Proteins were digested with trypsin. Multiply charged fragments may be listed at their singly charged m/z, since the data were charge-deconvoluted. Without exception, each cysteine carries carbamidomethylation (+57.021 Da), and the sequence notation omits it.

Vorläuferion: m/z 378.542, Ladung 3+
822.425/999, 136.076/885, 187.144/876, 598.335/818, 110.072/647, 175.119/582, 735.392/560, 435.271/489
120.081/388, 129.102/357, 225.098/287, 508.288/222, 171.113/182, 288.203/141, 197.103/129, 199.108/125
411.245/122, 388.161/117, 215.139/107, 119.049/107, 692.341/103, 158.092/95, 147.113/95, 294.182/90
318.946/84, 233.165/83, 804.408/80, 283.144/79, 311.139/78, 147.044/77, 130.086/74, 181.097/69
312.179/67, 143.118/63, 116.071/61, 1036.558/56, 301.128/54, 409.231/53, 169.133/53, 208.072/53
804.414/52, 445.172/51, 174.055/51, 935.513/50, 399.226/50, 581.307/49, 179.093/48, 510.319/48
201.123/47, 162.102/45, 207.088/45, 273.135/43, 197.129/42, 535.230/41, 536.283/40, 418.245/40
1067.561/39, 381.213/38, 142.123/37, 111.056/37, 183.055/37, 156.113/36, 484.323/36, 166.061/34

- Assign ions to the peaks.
  175.119 y1 +R
288.203 y2 +I
435.271 y3 +F
598.335 y4 +Y
735.392 y5 +H
822.425 y6 +S
935.513 y7 +I
1036.558 y8 +T
199.108 b2 +PT
399.226 b4 +IS
536.283 b5 +H
158.092 y1-NH3
418.245 y3-NH3
581.307 y4-NH3
804.414 y6-H2O
181.097 b2-H2O
294.182 b3-H2O
381.213 b4-H2O
171.113 a2
508.288 a5
187.144 int. TI-CO
197.103 int. SH-CO
197.129 int. TI-H2O
201.123 int. IS
207.088 int. SH-H2O
215.139 int. TI
225.098 int. SH
273.135 int. HY-CO
283.144 int. YF-CO
301.128 int. HY
311.139 int. YF
388.161 int. SHY
535.230 int. SHYF
110.072 Imm-H
120.081 Imm-F
136.076 Imm-Y

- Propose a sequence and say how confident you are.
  {"PTISHYFIR": "99%"}

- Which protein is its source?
  NAD-dependent protein deacetylase sirtuin-2-like (LOC118275571, A0A2H1VNG0, Spodoptera frugiperda), residues 181 to 189.